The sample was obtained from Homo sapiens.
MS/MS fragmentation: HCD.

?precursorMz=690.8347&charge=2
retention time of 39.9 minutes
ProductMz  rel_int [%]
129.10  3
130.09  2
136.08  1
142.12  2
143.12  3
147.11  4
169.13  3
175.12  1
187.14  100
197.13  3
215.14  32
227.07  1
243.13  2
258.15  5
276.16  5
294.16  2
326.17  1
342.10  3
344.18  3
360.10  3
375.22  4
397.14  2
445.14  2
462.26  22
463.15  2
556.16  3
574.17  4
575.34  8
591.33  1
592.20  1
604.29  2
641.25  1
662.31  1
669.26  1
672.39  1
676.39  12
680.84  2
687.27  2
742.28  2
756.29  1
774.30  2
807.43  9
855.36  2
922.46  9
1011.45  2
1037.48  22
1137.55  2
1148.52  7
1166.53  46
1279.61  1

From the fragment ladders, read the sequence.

Charge 2+ and m/z 690.8347 put the neutral mass of the precursor at 1379.655 Da.

y series, C-terminal residue first, counted from water plus a proton (19.018):
y1 147.11: +128.09 = K
y2 276.16: +129.05 = E
y3 375.22: +99.06 = V
y4 462.26: +87.04 = S
y5 575.34: +113.08 = L/I
y6 676.39: +101.05 = T
y7 807.43: +131.04 = M
y8 922.46: +115.03 = D
y9 1037.48: +115.02 = D
y10 1166.53: +129.05 = E
y11 1279.61: +113.08 = L/I
The last y ion falls 101.05 short of MH+, which corresponds to T

b ions, from the N-terminus, starting at a proton (1.007):
b2 215.14: +214.13 = perhaps L/I + T (order unknown)
b3 344.18: +129.04 = E

The peptide that matches is TLEDDMTISVEK, with a calculated mass of 1379.649 Da. The mass differences alone cannot distinguish L from I.

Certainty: very high
Fragment assignments:
* 129.10 = y1-H2O
* 130.09 = y1-NH3
* 147.11 = y1
* 187.14 = a2
* 197.13 = b2-H2O
* 215.14 = b2
* 243.13 = LE internal
* 258.15 = y2-H2O
* 276.16 = y2
* 326.17 = b3-H2O
* 342.10 = EDD-H2O internal
* 344.18 = b3
* 360.10 = EDD internal
* 375.22 = y3
* 462.26 = y4
* 463.15 = DDMT internal
* 575.34 = y5
* 676.39 = y6
* 687.27 = b6-H2O
* 807.43 = y7
* 922.46 = y8
* 1037.48 = y9
* 1148.52 = y10-H2O
* 1166.53 = y10
* 1279.61 = y11